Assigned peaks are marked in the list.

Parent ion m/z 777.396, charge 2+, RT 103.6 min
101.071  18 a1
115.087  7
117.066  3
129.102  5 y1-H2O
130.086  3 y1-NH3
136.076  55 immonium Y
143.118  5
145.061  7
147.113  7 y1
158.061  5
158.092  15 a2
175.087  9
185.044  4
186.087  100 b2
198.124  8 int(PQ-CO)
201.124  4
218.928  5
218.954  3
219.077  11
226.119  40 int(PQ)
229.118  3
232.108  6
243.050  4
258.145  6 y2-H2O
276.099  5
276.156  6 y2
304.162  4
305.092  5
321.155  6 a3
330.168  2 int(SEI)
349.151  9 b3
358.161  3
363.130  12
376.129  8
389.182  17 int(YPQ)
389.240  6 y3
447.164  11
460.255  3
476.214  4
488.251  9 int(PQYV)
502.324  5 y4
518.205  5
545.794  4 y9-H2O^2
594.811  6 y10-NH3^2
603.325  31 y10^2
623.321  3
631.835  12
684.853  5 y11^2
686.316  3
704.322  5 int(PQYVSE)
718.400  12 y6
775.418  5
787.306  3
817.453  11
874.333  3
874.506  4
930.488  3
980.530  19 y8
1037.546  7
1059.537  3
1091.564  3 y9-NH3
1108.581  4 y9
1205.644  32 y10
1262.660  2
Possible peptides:
  [Carbamidomethyl]-AGYPQYVSEILEK, 0.70

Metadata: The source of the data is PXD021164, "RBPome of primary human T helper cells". Sample from Homo sapiens. Recorded for this sample: material: CD4+ T helper cells (TH0 culture); treatment: UV crosslinking; extract: oligo-dT RNA interactome capture eluate, RNase treated. Protease used: trypsin. Fragmentation: HCD; instrument: Q Exactive HF.